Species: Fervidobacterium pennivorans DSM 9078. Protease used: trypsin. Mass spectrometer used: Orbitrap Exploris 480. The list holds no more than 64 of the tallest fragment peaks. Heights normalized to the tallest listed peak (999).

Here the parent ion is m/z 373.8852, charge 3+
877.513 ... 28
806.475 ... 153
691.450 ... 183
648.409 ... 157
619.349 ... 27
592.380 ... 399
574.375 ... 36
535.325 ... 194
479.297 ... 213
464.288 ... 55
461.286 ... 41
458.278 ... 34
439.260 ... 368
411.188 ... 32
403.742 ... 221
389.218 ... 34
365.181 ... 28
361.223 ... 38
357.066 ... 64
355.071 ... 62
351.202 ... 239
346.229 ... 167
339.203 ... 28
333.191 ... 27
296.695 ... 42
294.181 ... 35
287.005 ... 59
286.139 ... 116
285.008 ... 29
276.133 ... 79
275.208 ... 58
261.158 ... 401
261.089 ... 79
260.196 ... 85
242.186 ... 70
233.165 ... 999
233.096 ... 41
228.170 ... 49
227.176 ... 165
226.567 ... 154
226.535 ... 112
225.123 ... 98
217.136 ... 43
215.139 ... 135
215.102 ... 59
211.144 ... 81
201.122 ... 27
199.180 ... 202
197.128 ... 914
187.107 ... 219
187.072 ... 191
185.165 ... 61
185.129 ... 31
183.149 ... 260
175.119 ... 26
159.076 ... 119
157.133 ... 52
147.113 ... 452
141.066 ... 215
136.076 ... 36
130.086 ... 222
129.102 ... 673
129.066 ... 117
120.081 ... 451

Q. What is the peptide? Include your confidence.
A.
1) ELADVLKGFK [0.99]

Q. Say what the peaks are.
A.
120.081,imm(F)
129.102,y1-H2O
130.086,y1-NH3
147.113,y1
215.139,a2
225.123,b2-H2O
286.139,internal-ADV
294.181,y2
296.695,y5++
333.191,y3-H2O
346.229,y6++
351.202,y3
403.742,y7++
411.188,b4-H2O
439.260,y8++
461.286,y4-H2O
479.297,y4
592.380,y5
691.450,y6
806.475,y7
877.513,y8

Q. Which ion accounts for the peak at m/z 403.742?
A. m/z 403.742 is assigned as y7++, that is, the last 7 residues (DVLKGFK), charge 2+.

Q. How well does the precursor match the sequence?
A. The theoretical m/z is 373.8851, which gives an error of +0.2 ppm.

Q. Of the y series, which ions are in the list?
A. y1, y2, y3, y4, y5, y6, y7 and y8.